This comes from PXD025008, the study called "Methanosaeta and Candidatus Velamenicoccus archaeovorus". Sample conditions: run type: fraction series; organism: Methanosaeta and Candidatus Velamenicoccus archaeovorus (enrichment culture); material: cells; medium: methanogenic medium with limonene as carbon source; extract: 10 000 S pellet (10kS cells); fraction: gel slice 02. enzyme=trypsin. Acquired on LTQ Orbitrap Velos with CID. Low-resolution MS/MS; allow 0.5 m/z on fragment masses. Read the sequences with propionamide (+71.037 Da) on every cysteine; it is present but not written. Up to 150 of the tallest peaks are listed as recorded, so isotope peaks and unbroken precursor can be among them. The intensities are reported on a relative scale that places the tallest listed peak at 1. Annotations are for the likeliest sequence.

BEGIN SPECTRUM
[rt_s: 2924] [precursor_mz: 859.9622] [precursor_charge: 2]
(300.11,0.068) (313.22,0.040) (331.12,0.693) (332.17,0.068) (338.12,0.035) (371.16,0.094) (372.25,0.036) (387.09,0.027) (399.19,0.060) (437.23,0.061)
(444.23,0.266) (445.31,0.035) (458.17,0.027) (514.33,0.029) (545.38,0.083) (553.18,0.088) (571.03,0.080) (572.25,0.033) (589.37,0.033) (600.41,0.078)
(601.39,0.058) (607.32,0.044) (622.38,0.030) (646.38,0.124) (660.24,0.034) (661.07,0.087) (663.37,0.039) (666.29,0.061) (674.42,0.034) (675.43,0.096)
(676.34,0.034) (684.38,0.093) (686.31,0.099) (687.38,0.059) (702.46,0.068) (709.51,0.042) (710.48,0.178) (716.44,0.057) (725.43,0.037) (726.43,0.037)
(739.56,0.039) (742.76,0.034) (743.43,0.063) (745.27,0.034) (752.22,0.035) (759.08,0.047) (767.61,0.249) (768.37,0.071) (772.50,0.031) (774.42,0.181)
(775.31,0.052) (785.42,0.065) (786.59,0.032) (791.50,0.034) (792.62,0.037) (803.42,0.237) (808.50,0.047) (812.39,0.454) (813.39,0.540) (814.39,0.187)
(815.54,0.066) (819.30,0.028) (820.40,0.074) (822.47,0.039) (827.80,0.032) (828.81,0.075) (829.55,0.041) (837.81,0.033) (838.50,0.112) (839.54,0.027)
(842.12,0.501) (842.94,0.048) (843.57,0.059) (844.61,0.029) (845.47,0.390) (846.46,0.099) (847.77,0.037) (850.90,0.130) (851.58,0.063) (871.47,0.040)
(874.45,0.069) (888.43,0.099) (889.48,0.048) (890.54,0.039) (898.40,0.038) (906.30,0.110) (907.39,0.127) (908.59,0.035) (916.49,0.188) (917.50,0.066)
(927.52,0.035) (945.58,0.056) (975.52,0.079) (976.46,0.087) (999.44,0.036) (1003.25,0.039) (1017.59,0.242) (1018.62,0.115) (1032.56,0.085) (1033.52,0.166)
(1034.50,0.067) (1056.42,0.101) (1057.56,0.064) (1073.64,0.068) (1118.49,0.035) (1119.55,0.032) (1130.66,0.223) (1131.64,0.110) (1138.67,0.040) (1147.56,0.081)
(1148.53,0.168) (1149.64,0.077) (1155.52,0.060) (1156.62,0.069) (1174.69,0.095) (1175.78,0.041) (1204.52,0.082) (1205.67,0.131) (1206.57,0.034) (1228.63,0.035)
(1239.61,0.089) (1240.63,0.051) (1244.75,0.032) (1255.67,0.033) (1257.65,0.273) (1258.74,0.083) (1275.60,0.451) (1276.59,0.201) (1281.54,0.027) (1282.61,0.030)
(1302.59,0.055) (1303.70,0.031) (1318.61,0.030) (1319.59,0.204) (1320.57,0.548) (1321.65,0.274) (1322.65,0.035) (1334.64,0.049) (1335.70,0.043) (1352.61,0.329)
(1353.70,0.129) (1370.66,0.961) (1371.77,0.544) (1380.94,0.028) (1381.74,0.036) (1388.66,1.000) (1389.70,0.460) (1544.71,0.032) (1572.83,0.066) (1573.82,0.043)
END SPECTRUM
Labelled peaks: y3 331.12, y4 444.23, y5 545.38, y6 646.38, y7 774.42, y8 845.47, y9 916.49, y10 1017.59, y11 1130.66, b6 589.37, b7 702.46, b8 803.42, b9 874.45, b10 945.58, b11 1073.64, b12 1174.69, b13 1275.60, b14 1388.66, b16 1572.83, y3-18 313.22, b3-18 300.11, b4-18 371.16, b5-18 458.17, b7-18 684.38, b8-18 785.42, b10-18 927.52, b11-17 1056.42, b12-18 1156.62, b13-18 1257.65, b14-18 1370.66, a7 674.42, precursor-18^2 850.90, y4 13C 445.31, y7 13C 775.31, b8-18 13C 786.59, y8 13C 846.46, y10 13C 1018.62, b11-17 13C 1057.56, y11 13C 1131.64, b12 13C 1175.78, b13-18 13C 1258.74, b13 13C 1276.59, b14-18 13C 1371.77, b14 13C 1389.70, b16 13C 1573.82
Sequences that fit:
1. SETASILTAAQTTIPSK [0.99]
PTMs: none; Calculated monoisotopic mass: 1717.9098 Da; Error: +0.0 ppm; Cleavages seen: 10 of 16